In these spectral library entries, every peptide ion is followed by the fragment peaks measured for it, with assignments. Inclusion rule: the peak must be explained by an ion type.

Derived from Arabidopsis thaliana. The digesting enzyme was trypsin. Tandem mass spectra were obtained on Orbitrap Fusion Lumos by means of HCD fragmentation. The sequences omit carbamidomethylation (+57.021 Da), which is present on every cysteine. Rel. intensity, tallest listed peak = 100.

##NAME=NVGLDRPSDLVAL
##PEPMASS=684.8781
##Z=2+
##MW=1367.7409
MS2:
(132.102,28) [y1]|(143.118,15) [int. GL-CO]|(171.113,14) [int. GL]|(185.165,39) [int. LV-CO]|(186.124,95) [a2]
(203.139,63) [y2]|(213.160,64) [int. LV]|(214.119,46) [b2]|(271.140,14) [b3]|(477.738,19) [b9++]
(534.278,23) [b10++]|(954.467,83) [b9]|(1067.545,100) [b10]|(1138.612,34) [y11-NH3]|(1155.634,50) [y11]
(1156.632,54) [y11 isotope]|(1166.613,56) [b11]|(1237.640,12) [b12]
How sure: confident, 99%

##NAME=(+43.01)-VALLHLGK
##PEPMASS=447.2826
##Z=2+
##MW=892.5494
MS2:
(110.071,14) [imm H]|(115.087,100) [a1]|(129.102,9) [y1-H2O]|(143.082,82) [b1]|(143.118,19) [int. LG-CO]
(147.113,11) [y1]|(171.113,21) [int. LG]|(204.135,16) [y2]|(214.119,49) [b2]|(223.156,6) [int. LH-CO]
(251.151,27) [int. LH]|(299.209,5) [a3]|(317.219,27) [y3]|(327.204,12) [b3]|(340.727,15) [y6++]
(364.235,28) [int. LLH]|(376.246,18) [y7++]|(435.273,23) [int. ALLH]|(438.768,10) [prec-NH3++]|(454.279,45) [y4]
(477.320,8) [int. LLHL]|(567.363,50) [y5]|(680.448,51) [y6]|(751.484,82) [y7]
How sure: probable, 85%

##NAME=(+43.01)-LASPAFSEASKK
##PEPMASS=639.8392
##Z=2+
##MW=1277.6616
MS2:
(129.102,52) [a1]|(147.113,14) [y1]|(157.097,51) [b1]|(228.134,77) [b2]|(315.167,15) [b3]
(482.760,69) [y9++]|(526.277,44) [y10++]|(649.354,18) [y6]|(796.421,28) [y7]|(867.458,16) [y8]
(964.511,100) [y9]|(1051.546,24) [y10]|(1122.580,20) [y11]
How sure: probable, 85%